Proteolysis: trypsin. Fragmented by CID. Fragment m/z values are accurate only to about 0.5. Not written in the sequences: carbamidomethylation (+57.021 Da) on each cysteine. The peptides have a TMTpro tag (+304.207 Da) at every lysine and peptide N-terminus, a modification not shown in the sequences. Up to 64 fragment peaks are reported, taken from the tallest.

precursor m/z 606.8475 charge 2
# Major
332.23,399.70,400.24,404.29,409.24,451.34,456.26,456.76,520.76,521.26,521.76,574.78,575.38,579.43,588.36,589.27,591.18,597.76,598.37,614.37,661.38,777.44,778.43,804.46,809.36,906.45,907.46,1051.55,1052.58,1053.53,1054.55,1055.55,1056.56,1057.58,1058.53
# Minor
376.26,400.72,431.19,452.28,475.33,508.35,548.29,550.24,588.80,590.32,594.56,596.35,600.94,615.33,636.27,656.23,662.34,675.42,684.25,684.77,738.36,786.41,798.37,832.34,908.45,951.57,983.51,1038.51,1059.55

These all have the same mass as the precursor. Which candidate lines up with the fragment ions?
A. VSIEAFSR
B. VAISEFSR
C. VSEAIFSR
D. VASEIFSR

Pick B, VAISEFSR. Compare the matched b and y ions: 6 for A, 10 for B, 6 for C and 8 for D.

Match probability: 0.99
Peaks accounted for: a1 (376.26); b1 (404.29); y3 (409.24); b2 (475.33); b3 (588.36); parent-H2O²⁺ (597.76); b4 (675.42); y6 (738.36); b5-H2O (786.41); b5 (804.46); y7 (809.36); b6 (951.57); b7 (1038.51)